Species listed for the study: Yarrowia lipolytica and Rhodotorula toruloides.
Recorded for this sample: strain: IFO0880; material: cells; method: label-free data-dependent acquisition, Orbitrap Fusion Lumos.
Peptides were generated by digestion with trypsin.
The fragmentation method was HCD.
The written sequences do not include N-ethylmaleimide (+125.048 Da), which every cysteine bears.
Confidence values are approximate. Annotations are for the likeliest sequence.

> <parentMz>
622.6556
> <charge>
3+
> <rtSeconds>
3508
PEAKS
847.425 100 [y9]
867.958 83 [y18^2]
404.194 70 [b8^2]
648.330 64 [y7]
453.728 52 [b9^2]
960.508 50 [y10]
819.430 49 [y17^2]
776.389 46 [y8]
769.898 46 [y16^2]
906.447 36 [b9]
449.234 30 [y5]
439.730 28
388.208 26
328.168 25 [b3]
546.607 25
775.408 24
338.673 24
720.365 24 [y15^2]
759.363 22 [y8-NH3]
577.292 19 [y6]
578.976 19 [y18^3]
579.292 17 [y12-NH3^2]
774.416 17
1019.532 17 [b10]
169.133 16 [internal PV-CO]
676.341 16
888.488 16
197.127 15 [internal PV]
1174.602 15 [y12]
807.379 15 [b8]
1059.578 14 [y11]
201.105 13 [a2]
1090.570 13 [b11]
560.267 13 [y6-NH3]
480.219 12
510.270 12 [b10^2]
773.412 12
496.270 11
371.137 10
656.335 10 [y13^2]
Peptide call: MPVVAGHDVIAQAQSGTGK
Chance of being right: 99%
Modified residues: none
Elemental formula: C79H132N24O26S
Calculated mass: 1864.9465 Da
Precursor mass error: -0.8 ppm
Share of listed intensity explained: 80%
Backbone bonds with an ion: 13 of 18
Observed mass: 1864.945 Da
Cleavage: one end was not made by the enzyme
Stretches of unproven order: A5-G6, S15-K19